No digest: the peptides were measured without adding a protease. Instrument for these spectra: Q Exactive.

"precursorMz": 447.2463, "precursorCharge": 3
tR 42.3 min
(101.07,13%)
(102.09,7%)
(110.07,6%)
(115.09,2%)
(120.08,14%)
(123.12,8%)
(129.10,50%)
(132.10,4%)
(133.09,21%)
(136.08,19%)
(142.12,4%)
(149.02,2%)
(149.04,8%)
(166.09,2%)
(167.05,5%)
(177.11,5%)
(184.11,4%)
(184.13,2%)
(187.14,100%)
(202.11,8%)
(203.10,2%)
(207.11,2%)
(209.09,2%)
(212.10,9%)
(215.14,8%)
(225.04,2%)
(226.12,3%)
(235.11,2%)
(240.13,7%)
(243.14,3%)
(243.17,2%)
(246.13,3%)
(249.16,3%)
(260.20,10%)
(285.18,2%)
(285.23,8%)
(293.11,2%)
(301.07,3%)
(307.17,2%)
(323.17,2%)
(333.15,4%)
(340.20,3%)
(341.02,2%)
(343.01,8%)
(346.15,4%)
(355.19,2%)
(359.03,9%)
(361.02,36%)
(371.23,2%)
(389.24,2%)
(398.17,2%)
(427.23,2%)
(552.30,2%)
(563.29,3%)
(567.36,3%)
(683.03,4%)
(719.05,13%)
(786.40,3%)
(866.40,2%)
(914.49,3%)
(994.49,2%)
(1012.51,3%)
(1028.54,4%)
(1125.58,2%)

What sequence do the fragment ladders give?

The precursor sits at m/z 447.2463 with charge 3+, so the neutral mass is 1338.717 Da.

Reading from the C-terminal end, the y series starts at water plus a proton (19.018):
y1 132.10: +113.08 = L/I
y2 260.20: +128.10 = K
y3 389.24: +129.04 = E
y4 552.30: +163.06 = Y
y6 786.40: +234.10 = a gap, perhaps A + Y, or F + S, or H + P
y7 914.49: +128.09 = K
y8 1028.54: +114.05 = N
y9 1125.58: +97.04 = P
Subtracting the last y ion from MH+: 214.14 = a gap, perhaps L/I + T

Result: <214.14>PNK<234.10>YEKL, incomplete where a mass is shown. Mass does not tell L from I, so L stands for either.

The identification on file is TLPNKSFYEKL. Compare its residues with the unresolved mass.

The gap of 214.14 is TL, calculated 214.132.
The gap of 234.10 is SF, calculated 234.100.
Total: 1338.718 Da calculated, 1338.717 Da from the precursor.

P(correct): 0.99
Fragment matches: 120.08 imm F; 132.10 y1; 136.08 imm Y; 187.14 a2; 215.14 b2; 243.17 y2-NH3; 260.20 y2; 340.20 PNK internal; 371.23 y3-H2O; 389.24 y3; 398.17 SFY internal; 427.23 PNKS internal; 552.30 y4; 563.29 y9++; 786.40 y6; 914.49 y7; 1028.54 y8; 1125.58 y9